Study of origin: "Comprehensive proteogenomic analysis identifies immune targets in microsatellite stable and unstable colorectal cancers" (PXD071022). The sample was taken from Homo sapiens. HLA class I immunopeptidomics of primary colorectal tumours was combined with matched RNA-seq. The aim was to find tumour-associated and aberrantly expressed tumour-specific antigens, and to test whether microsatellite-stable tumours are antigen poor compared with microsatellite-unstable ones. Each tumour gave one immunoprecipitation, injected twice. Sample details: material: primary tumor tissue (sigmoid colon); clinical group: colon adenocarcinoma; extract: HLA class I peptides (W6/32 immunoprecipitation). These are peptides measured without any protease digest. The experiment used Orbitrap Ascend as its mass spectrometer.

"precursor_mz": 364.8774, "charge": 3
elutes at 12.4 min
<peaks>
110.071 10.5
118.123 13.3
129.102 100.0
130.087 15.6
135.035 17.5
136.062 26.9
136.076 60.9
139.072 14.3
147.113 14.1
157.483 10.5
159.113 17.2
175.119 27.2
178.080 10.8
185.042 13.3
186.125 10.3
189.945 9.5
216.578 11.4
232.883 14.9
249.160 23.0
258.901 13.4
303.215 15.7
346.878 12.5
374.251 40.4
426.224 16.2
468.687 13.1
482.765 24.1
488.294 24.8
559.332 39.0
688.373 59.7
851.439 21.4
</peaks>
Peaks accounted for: y1 +R 175.119, y2 +K 303.215, y3 +A 374.251, y4 +N 488.294, y5 +A 559.332, y6 +E 688.373, y7 +Y 851.439, y7++ 426.224, y8++ +I 482.765, immonium Y 136.076
Shortlist:
  KIYEANAKR [99%]
Molecular formula: C48H81N15O14
Calculated monoisotopic mass: 1091.6087 Da
Precursor error: +1.5 ppm
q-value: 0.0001
From protein: Serine/threonine-protein kinase VRK1 (VRK1, Q99986)
Position in protein: 140-148
Organism: Homo sapiens
Stretches of unproven order: none